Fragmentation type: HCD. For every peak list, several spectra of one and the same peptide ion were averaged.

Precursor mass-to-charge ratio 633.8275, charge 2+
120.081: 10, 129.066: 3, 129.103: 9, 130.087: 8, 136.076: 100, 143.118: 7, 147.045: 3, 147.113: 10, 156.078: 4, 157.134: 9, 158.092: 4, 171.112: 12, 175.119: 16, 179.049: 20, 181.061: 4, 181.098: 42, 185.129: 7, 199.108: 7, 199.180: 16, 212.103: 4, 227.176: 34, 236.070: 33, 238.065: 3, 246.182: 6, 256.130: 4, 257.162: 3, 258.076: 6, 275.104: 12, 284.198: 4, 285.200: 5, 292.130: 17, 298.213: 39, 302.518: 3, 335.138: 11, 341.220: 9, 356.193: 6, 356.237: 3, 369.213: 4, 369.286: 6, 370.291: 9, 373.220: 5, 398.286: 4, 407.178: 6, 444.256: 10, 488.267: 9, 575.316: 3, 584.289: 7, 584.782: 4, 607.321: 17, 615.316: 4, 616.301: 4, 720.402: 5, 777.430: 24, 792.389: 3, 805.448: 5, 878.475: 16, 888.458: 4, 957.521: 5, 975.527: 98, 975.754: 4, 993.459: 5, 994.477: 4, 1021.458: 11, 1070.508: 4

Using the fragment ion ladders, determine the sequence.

Neutral precursor mass: 1265.640 Da, from m/z 633.8275 at charge 2+.

y ladder as read from the C-terminus, with water plus a proton (19.018) as the base:
y1 175.119: +156.101 = R
y3 373.220: +198.101 = a gap that fits P + T (order open)
y4 444.256: +71.036 = A
y5 607.321: +163.065 = Y
y6 720.402: +113.081 = L/I
y7 777.430: +57.028 = G
y8 878.475: +101.045 = T
y9 975.527: +97.052 = P
MH+ - last y ion: 291.12 = a gap that fits Q + Y (order open)

What the steps support is <gap 291.12>PTGLYA<gap 198.101>R; they leave the rest open. Mass does not tell L from I, so L stands for either.

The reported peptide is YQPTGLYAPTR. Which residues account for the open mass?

The gap of 291.12 is YQ, calculated 291.122.
The gap of 198.101 is PT, calculated 198.100.
Calculated mass 1265.640 Da; observed 1265.640 Da.

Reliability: very high
Peak annotations:
mz,ion
136.076,immonium Y
143.118,int GL-CO
158.092,y1-NH3
171.112,int GL
175.119,y1
181.098,int PT-H2O
199.108,int PT
256.130,int PTG
275.104,b2-NH3
292.130,b2
356.193,y3-NH3
369.213,int PTGL
373.220,y3
444.256,y4
488.267,y9^2+
607.321,y5
720.402,y6
777.430,y7
878.475,y8
957.521,y9-H2O
975.527,y9